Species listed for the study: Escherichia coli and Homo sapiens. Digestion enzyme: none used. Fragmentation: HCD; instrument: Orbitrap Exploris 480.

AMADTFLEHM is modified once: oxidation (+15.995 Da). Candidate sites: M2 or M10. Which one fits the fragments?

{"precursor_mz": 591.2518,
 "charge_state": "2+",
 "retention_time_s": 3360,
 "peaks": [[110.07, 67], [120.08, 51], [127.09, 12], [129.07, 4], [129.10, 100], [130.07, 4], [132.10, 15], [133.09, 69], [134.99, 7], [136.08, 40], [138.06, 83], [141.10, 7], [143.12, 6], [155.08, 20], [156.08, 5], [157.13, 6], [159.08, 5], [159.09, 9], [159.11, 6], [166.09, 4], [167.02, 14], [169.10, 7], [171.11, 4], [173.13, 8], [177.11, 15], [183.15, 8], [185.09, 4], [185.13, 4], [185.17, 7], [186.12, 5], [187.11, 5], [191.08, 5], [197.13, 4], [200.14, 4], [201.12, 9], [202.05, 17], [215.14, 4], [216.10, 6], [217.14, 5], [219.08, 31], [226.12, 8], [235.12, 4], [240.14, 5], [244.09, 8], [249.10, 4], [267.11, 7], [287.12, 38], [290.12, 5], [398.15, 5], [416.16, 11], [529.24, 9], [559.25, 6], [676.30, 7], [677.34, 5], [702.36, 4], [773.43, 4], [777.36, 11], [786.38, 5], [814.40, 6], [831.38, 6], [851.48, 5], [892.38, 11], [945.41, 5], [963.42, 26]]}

The site is M2, and the peptide is written AM(ox)ADTFLEHM. With the modification on M2 there is a fit to b2 at 219.08, y2 at 287.12 and y8 at 963.42; with it on M10 there is not.

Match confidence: almost certain
Explained peaks:
- imm H, 110.07
- imm F, 120.08
- b2-CH4SO, 155.08
- a2, 191.08
- b2, 219.08
- b3-CH4SO, 226.12
- y2, 287.12
- b3, 290.12
- y3-H2O, 398.15
- y3, 416.16
- y4, 529.24
- prec-CH4SO++, 559.25
- y5, 676.30
- y6, 777.36
- b8-CH4SO, 831.38
- y7, 892.38
- y8-H2O, 945.41
- y8, 963.42